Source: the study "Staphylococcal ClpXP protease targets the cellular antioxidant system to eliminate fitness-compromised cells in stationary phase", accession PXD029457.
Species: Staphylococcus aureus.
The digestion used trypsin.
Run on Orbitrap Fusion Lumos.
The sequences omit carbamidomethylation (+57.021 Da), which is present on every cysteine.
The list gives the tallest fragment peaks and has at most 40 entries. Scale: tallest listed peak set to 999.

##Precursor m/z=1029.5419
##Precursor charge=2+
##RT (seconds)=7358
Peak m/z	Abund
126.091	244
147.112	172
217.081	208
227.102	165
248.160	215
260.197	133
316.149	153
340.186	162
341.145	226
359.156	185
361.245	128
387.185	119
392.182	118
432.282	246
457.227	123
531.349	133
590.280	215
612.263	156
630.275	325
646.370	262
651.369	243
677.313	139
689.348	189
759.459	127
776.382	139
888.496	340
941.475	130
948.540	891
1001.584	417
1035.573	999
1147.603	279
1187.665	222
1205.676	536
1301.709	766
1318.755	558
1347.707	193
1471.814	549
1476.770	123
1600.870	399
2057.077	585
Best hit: AASEVEGINWLELDVAITK (prob. 0.99)
Theoretical neutral mass: 2057.0681 Da; Matched intensity: 43%; Precursor neutral mass: 2057.069 Da; Order taken from the database: A1-E4, G7-I8
Peak identities: {"147.112": "y1+", "217.081": "SE internal", "248.160": "y2+", "316.149": "SEV internal", "341.145": "b4-H2O+", "359.156": "b4+", "361.245": "y3+", "387.185": "ASEV internal", "432.282": "y4+", "457.227": "ELDV internal", "531.349": "y5+", "646.370": "y6+", "759.459": "y7+", "888.496": "y8+", "1001.584": "y9+", "1187.665": "y10+", "1301.709": "y11+", "1471.814": "y13+", "1600.870": "y14+"}